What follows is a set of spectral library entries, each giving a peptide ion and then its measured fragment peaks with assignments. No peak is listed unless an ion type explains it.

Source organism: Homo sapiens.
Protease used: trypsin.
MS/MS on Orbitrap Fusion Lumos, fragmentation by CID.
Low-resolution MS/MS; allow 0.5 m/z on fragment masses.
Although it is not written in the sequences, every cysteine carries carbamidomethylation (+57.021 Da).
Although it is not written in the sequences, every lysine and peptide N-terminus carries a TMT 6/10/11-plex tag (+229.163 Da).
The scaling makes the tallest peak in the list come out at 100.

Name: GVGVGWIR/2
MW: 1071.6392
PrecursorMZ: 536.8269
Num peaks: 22
159.08 7 imm W
175.10 24 y1+
271.23 17 y2-NH3+
287.22 11 b1+
288.24 4 y2+
358.30 15 a2+
386.30 15 b2+
443.29 22 b3+
457.26 8 y3-NH3+
474.33 4 y3+
527.87 47 precursor-H2O++
542.31 13 b4+
599.38 56 b5+
600.43 6 b5+ isotope
630.40 6 y5+
687.38 29 y6+
688.38 6 y6+ isotope
757.49 22 a6+
769.44 7 y7-NH3+
785.45 100 b6+
786.51 21 y7+
898.69 64 b7+
Confidence: almost certain